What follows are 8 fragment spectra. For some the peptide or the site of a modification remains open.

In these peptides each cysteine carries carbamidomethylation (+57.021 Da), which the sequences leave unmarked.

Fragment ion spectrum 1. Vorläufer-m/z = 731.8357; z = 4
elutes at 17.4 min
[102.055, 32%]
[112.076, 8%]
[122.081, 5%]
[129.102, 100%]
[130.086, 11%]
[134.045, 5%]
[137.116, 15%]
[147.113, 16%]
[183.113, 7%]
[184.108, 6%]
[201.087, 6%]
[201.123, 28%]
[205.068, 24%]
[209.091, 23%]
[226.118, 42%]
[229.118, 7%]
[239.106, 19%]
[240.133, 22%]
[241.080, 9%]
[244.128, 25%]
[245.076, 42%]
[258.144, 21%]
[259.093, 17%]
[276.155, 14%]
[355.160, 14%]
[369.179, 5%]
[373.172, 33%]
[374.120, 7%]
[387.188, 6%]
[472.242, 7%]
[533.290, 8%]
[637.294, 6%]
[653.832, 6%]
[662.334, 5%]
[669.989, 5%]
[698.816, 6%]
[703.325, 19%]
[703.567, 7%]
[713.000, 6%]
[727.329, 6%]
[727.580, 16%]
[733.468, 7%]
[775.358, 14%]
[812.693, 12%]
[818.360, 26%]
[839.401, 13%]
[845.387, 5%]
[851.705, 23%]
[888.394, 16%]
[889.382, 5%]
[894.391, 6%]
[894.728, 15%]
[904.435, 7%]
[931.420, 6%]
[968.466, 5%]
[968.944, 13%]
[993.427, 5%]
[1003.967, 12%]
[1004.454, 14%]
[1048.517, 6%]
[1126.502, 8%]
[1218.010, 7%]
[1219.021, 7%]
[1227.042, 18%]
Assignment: DKEVSDDEAEEKEDKEEEKEKEEK, 99%
Modified residues: none
Chemical formula: C118H190N30O56
Identified fragments: {"102.06": "imm. E", "129.10": "y1-H2O", "130.09": "y1-NH3", "147.11": "y1", "226.12": "b2-H2O", "244.13": "b2", "258.14": "y2-H2O", "276.16": "y2", "355.16": "b3-H2O", "373.17": "b3", "387.19": "y3-H2O", "472.24": "b4", "533.29": "y4", "662.33": "y5", "727.33": "p-H2O++++", "727.58": "p-NH3++++", "775.36": "y12++", "818.36": "y20+++", "839.40": "y13++", "894.39": "y22+++", "894.73": "y22+++ iso1", "968.47": "y15++", "1003.97": "y16++", "1048.52": "y8", "1218.01": "y20-H2O++", "1227.04": "y20++"}

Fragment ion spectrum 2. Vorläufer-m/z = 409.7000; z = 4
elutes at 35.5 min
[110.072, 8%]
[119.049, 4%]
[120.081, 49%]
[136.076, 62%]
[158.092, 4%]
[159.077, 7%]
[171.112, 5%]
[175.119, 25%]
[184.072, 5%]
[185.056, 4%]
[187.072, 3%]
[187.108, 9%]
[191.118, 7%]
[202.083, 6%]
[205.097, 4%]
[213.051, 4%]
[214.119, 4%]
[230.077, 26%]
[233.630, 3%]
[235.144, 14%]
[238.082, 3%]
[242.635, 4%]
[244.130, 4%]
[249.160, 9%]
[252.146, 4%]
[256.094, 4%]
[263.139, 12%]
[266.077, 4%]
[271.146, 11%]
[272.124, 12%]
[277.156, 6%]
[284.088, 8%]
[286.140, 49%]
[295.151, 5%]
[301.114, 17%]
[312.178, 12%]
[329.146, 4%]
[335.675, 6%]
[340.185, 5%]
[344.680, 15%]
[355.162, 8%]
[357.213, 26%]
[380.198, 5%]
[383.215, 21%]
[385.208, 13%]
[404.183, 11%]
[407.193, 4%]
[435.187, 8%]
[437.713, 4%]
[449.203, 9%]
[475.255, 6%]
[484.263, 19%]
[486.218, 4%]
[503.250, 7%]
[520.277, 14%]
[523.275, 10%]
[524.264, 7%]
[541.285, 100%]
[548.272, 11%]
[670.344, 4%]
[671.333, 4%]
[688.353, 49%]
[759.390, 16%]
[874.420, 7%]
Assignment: LGDVYVN[Deamidated]DAFGTAHR, 98%
Modified residues: deamidation on N7
Chemical formula: C72H106N20O24
Identified fragments: {"110.07": "imm. H", "120.08": "imm. F", "136.08": "imm. Y", "158.09": "y1-NH3", "159.08": "internal GT", "171.11": "b2", "175.12": "y1", "187.07": "internal DA", "205.10": "internal FG", "233.63": "y4-H2O++", "235.14": "internal VY-CO", "242.64": "y4++", "263.14": "internal VY", "271.15": "y5++", "272.12": "internal GDV", "286.14": "b3", "295.15": "y2-NH3", "312.18": "y2", "335.68": "y6-H2O++", "344.68": "y6++", "357.21": "a4", "380.20": "y7++", "383.22": "y3", "385.21": "b4", "435.19": "internal GDVY", "437.71": "y8++", "484.26": "y4", "486.22": "y9-H2O++", "520.28": "a5", "523.28": "y5-H2O", "541.29": "y5", "548.27": "b5", "670.34": "y6-H2O", "671.33": "y6-NH3", "688.35": "y6", "759.39": "y7", "874.42": "y8"}

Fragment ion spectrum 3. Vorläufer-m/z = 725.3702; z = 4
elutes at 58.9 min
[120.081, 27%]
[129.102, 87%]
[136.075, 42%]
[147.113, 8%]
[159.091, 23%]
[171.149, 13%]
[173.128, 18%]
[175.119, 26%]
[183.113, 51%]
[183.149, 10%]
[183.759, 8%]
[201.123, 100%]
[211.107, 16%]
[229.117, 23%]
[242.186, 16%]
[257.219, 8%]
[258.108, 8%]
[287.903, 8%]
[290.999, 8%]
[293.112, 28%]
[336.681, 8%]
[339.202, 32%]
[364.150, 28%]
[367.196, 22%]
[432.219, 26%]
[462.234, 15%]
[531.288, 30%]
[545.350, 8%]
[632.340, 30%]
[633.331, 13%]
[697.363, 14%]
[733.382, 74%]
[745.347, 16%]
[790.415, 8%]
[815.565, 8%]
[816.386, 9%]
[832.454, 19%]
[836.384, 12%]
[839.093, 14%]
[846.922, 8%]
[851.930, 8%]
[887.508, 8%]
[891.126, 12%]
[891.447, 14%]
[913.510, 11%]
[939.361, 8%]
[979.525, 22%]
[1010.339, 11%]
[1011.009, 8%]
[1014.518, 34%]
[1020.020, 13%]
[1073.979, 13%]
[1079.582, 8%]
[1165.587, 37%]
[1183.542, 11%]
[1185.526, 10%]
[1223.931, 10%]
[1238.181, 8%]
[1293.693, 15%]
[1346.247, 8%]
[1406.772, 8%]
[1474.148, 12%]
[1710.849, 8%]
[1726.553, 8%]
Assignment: EVGVYEALKDDSWLKGEFVTTVQQ[Deamidated]R, 50% / EVGVYEALKDDSWLKGEFVTTVQ[Deamidated]QR, 40%
Identified fragments, taking the likeliest candidate: {"120.08": "imm. F", "136.08": "imm. Y", "159.09": "imm. W", "175.12": "y1", "201.12": "a2", "211.11": "b2-H2O", "229.12": "b2", "242.19": "internal LK", "258.11": "internal QQ[Deamidated]", "293.11": "internal YE", "364.15": "internal YEA", "367.20": "y6++", "432.22": "y3", "462.23": "internal KGEF", "531.29": "y4", "632.34": "y5", "733.38": "y6", "832.45": "y7", "979.53": "y8", "1011.01": "y17-NH3++", "1165.59": "y10", "1293.69": "y11", "1406.77": "y12"}

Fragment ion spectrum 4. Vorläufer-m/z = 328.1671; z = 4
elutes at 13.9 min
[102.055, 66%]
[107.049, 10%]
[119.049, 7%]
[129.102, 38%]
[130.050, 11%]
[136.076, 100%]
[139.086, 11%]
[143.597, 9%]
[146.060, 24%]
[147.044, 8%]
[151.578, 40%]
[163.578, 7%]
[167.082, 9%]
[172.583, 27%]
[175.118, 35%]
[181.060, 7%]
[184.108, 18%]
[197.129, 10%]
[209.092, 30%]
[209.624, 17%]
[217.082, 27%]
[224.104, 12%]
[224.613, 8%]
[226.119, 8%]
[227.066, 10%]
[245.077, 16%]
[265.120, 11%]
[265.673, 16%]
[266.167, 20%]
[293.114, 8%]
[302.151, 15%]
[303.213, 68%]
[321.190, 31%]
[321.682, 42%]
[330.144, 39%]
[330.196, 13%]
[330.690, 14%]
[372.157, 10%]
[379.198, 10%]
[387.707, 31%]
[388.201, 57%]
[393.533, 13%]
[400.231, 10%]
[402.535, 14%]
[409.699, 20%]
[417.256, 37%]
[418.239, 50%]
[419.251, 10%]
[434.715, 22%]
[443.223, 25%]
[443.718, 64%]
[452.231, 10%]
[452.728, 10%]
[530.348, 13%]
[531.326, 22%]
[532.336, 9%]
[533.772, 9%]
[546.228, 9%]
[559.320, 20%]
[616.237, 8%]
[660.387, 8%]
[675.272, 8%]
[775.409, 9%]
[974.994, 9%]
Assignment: NKYEDEIN[Deamidated]KR, 50% / NKYEDEINKR with an M+1 precursor, 35% / N[Deamidated]KYEDEINKR, 15%
Identified fragments, taking the likeliest candidate: {"102.06": "imm. E", "136.08": "imm. Y", "143.60": "y2-NH3++", "175.12": "y1", "209.62": "y3++", "217.08": "internal ED-CO", "226.12": "b2-NH3", "227.07": "internal ED-H2O", "245.08": "internal ED", "265.12": "internal YE-CO", "266.17": "y4++", "293.11": "internal YE", "302.15": "y7+++", "303.21": "y2", "321.68": "y5-H2O++", "330.69": "y5++", "379.20": "y6-H2O++", "388.20": "y6++", "400.23": "y3-H2O", "418.24": "y3", "443.72": "y7-H2O++", "452.73": "y7++", "531.33": "y4", "775.41": "y6"}

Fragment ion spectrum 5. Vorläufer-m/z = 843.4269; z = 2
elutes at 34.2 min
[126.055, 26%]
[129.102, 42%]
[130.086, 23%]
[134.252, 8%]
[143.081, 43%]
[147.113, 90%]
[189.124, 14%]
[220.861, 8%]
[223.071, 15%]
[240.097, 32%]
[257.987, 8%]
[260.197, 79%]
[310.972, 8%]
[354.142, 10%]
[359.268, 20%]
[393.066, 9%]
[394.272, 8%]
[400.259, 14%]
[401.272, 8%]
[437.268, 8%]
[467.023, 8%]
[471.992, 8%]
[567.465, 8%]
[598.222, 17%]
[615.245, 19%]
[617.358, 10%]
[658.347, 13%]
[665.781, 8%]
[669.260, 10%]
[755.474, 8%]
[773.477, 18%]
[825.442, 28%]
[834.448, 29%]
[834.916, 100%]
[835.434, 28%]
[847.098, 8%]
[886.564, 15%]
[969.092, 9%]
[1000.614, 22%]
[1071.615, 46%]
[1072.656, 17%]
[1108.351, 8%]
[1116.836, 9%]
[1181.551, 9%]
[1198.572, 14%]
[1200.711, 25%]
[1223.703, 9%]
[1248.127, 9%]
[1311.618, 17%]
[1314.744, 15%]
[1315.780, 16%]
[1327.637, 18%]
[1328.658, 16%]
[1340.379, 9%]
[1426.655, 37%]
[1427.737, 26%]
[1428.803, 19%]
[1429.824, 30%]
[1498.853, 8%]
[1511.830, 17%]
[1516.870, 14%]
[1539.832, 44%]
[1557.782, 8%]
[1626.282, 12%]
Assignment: [Acetyl]-QSNNEANLREEVLK, 90%
Modified residues: acetylation on the N-terminus
Chemical formula: C69H116N22O27
Identified fragments: {"129.10": "y1-H2O", "130.09": "y1-NH3", "143.08": "a1", "147.11": "y1", "240.10": "b2-H2O", "260.20": "y2", "354.14": "b3-H2O", "359.27": "y3", "834.92": "p-NH3++", "1071.62": "y9", "1426.66": "b12"}

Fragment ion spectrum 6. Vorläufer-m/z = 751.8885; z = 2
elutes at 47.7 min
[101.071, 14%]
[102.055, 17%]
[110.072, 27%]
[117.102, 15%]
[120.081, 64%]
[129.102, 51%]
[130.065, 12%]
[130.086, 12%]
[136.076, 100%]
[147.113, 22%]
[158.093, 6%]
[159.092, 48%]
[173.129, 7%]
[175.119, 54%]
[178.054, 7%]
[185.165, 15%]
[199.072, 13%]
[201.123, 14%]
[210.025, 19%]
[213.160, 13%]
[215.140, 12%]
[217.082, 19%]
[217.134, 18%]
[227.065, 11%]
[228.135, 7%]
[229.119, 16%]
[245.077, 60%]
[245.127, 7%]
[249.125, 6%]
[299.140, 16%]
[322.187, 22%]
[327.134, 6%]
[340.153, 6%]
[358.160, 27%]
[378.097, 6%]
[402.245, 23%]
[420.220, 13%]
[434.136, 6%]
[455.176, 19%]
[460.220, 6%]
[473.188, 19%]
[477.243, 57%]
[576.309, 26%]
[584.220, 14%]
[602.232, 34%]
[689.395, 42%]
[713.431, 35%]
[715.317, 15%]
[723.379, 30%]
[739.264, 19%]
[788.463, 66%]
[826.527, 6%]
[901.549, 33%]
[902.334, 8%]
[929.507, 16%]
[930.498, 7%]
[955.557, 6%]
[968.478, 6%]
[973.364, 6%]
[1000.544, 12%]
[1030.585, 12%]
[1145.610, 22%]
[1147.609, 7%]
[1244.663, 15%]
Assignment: [Acetyl]-SDIDEIVLVGGSTR, 99%
Modified residues: acetylation on the N-terminus
Chemical formula: C63H107N17O25
Identified fragments: {"102.06": "a1", "158.09": "y1-NH3", "175.12": "y1", "185.17": "internal IV-CO", "201.12": "internal DI-CO", "213.16": "internal IV", "217.08": "a2", "227.07": "b2-H2O", "229.12": "internal DI", "245.08": "b2", "340.15": "b3-H2O", "358.16": "b3", "420.22": "y4", "455.18": "b4-H2O", "460.22": "y5-NH3", "473.19": "b4", "477.24": "y5", "576.31": "y6", "584.22": "b5-H2O", "602.23": "b5", "689.40": "y7", "715.32": "b6", "788.46": "y8", "901.55": "y9", "1030.59": "y10", "1145.61": "y11"}

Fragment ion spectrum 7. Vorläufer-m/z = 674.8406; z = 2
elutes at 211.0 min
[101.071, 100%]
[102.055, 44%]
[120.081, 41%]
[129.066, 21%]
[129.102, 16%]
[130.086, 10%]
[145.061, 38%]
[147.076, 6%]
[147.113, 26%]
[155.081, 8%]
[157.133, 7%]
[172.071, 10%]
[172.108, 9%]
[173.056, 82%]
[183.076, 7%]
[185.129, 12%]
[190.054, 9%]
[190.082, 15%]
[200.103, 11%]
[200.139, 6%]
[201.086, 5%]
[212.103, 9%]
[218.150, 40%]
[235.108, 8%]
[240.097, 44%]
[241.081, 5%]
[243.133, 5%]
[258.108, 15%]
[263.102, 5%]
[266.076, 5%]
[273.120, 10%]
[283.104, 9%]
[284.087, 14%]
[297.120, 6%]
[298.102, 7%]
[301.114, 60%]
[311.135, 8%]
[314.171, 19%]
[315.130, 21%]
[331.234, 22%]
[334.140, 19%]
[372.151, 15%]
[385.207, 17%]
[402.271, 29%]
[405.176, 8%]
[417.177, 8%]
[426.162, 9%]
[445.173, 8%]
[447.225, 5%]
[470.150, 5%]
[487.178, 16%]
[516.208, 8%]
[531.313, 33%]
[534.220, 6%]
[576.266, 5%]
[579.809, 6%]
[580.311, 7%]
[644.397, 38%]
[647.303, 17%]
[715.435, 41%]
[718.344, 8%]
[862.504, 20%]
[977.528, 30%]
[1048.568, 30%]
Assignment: [Carbamyl]-EQADFAIEALAK, 50% / [Carbamyl]-EQADFALEALAK, 50%
Identified fragments, taking the likeliest candidate: {"101.07": "imm. Q", "102.06": "imm. E", "120.08": "imm. F", "129.10": "y1-H2O", "130.09": "y1-NH3", "145.06": "a1", "147.11": "y1", "157.13": "internal AI-CO", "172.11": "internal QA-CO", "173.06": "b1", "183.08": "internal EA-H2O", "185.13": "internal AI", "200.10": "internal QA", "200.14": "y2-H2O", "201.09": "internal EA", "218.15": "y2", "235.11": "internal DF-CO", "243.13": "internal IE", "263.10": "internal DF", "273.12": "a2", "283.10": "b2-H2O", "284.09": "b2-NH3", "301.11": "b2", "314.17": "internal AIE", "315.13": "internal QAD", "331.23": "y3", "334.14": "internal ADF", "372.15": "b3", "385.21": "internal AIEA", "402.27": "y4", "405.18": "internal ADFA", "447.23": "internal DFAI", "470.15": "b4-NH3", "487.18": "b4", "531.31": "y5", "579.81": "y11-H2O++", "580.31": "y11-H2O++ iso1", "644.40": "y6", "715.44": "y7", "862.50": "y8", "977.53": "y9", "1048.57": "y10"}

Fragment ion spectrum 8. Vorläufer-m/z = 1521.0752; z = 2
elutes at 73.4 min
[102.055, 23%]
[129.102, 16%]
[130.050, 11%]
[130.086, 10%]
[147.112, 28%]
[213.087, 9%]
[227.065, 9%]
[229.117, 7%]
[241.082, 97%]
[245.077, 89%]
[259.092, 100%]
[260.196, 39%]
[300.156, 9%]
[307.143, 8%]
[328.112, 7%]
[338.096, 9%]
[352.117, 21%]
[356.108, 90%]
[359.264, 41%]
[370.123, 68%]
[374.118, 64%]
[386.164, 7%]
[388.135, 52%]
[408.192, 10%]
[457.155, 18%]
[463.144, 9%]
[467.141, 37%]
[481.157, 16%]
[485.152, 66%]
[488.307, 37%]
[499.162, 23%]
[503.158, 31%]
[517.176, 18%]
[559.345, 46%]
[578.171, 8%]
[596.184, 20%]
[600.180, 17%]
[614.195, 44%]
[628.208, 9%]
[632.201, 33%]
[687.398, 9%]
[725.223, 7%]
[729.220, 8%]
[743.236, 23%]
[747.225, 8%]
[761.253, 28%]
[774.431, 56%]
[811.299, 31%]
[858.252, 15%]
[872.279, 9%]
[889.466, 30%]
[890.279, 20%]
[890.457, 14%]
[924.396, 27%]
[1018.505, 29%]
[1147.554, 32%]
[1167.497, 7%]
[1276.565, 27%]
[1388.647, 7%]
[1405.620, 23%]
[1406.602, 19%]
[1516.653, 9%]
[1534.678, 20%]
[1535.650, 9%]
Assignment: EEDEEEEEDDEEEEEEEDSQAEVLK, 99%
Modified residues: none
Chemical formula: C119H177N27O66
Identified fragments: {"102.06": "a1", "129.10": "y1-H2O", "130.09": "y1-NH3", "147.11": "y1", "227.07": "internal ED-H2O", "229.12": "internal EV", "241.08": "b2-H2O", "245.08": "internal ED", "259.09": "b2", "260.20": "y2", "300.16": "internal AEV", "356.11": "b3-H2O", "359.26": "y3", "370.12": "internal EEE-H2O", "374.12": "b3", "388.14": "internal EEE", "485.15": "b4-H2O", "488.31": "y4", "503.16": "b4", "517.18": "internal EEEE", "559.35": "y5", "614.20": "b5-H2O", "632.20": "b5", "687.40": "y6", "743.24": "b6-H2O", "761.25": "b6", "774.43": "y7", "872.28": "b7-H2O", "889.47": "y8", "890.28": "b7", "1018.51": "y9", "1147.55": "y10", "1276.57": "y11", "1405.62": "y12", "1516.65": "y13-H2O", "1534.68": "y13"}

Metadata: The sample was prepared from Homo sapiens. Protein cleavage by trypsin. Tandem mass spectra were obtained by HCD.